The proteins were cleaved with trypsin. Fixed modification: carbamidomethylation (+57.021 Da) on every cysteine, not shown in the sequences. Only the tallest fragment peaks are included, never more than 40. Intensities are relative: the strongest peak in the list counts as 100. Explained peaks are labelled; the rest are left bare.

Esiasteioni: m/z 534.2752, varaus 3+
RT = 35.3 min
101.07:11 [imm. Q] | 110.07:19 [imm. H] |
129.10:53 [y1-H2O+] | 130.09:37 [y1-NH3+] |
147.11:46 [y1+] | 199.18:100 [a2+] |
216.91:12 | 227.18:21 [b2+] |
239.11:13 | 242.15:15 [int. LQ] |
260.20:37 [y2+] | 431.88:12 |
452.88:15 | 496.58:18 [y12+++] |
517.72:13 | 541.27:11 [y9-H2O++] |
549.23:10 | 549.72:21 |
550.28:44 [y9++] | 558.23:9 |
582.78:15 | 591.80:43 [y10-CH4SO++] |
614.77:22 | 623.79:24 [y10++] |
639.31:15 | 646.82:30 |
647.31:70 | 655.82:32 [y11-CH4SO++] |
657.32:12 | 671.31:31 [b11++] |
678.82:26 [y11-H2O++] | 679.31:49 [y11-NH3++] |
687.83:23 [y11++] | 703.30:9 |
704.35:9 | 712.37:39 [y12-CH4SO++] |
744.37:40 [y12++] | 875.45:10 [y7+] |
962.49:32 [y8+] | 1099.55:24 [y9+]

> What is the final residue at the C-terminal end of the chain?
That is lysine (K).

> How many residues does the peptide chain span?
13 residues in total.

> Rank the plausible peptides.
ILQM[Oxidation]HSNSREEIK
Probability correct: 99%
Other possibilities: none close